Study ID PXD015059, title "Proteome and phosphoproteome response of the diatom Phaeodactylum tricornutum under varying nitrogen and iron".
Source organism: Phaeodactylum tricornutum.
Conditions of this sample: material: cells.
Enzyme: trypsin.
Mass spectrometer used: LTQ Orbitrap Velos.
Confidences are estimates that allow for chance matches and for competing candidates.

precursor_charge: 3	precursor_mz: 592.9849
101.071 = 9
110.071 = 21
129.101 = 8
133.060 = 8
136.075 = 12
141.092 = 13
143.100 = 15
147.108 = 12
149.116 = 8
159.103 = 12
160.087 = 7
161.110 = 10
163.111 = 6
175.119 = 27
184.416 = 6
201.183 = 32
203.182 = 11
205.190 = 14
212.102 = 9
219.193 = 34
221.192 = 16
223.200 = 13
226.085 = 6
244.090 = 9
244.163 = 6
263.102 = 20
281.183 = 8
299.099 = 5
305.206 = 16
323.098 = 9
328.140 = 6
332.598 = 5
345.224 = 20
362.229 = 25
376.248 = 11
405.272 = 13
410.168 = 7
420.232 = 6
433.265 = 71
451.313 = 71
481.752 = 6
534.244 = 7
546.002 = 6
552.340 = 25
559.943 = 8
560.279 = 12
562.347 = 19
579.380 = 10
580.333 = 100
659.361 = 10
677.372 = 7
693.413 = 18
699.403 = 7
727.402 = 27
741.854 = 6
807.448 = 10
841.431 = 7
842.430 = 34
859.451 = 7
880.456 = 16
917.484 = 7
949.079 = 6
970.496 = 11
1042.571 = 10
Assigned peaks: 451.31 [y1+], 579.38 [y2+], 693.41 [y3+], 807.45 [y4+], 362.23 [b1+], 433.27 [b2+], 580.33 [b3+], 727.40 [b4+], 842.43 [b5+], 970.50 [b6+], 562.35 [y2-NH3+], 405.27 [a2+], 552.34 [a3+], 699.40 [a4+], 244.09 [int DQ], 263.10 [int FD], 410.17 [int FFD], 101.07 [imm Q]
Putative peptide: [iTRAQ8plex]-GAFFDQNNQK[iTRAQ8plex]
Confidence in the match: 99%
Runners-up: none
Elemental formula: C65[13C]14H121N21[15N]2O23 | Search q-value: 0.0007 | From protein: NADH dehydrogenase subunit 11 (nad11-b, F1DGQ3) | Taxon: Phaeodactylum tricornutum